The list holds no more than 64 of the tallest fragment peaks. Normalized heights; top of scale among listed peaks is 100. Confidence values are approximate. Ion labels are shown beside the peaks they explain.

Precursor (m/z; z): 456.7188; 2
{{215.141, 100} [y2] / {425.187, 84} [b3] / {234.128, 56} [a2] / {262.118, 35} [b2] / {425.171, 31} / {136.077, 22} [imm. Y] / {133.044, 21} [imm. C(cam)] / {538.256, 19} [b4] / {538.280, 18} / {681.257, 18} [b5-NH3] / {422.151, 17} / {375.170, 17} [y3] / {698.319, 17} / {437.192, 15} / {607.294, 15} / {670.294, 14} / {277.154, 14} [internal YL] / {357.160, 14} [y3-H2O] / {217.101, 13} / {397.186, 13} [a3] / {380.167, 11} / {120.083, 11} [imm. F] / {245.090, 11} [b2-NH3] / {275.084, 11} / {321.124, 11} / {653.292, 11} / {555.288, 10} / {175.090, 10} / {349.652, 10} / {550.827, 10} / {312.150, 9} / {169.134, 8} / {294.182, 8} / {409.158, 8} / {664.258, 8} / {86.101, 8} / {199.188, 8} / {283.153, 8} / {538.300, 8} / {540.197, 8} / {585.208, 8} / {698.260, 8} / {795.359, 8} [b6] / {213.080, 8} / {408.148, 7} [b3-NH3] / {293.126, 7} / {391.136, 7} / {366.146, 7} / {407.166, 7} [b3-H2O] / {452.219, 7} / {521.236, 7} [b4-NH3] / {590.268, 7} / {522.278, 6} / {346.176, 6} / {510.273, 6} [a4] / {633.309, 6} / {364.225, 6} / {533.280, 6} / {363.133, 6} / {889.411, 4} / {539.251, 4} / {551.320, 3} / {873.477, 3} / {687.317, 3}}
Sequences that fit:
  NFYLC(cam)PV: 0.99
Molecular formula: C43H61N9O11S; Monoisotopic mass: 911.4211 Da; Precursor mass error: +2.1 ppm; Explained intensity: 53%; Cleavages seen: 5 of 6; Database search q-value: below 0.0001; Species: Homo sapiens; Observed mass: 911.423 Da; Stretches of unproven order: N1-F2

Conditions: Sample source (organism): Homo sapiens. Experimental condition: material: induced pluripotent stem cells; strain: 32R1-P32. The peptides result from digestion with trypsin. Measurements were performed with TripleTOF 5600 as the instrument.